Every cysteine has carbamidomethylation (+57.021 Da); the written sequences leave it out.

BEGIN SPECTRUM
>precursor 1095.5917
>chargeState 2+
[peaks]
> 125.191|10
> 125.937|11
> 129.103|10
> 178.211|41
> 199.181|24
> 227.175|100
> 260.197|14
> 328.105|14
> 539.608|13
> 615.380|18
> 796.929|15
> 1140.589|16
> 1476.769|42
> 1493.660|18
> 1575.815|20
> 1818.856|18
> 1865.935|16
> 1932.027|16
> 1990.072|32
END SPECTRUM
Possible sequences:
#1 LLVASDDYGRDLTGVQNLLK: 0.60
#2 something else: 0.40
Assignments: 260.197 (y2 +LK) | 615.380 (y5 +QNL) | 227.175 (b2 +LL) | 1575.815 (b15) | 129.103 (y1-H2O) | 199.181 (a2)

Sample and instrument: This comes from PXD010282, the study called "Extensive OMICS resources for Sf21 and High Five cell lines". Species listed for the study: Spodoptera frugiperda and Trichoplusia ni. Recorded for this sample: strain: High Five; material: cells; extract: tryptic peptides, high pH reversed-phase prefractionated; method: MaxQuant Andromeda peak list, HCD FTMS. The protein sample was treated with trypsin for digestion. Where isotope peaks gave a fragment's charge, it was converted to its singly charged m/z.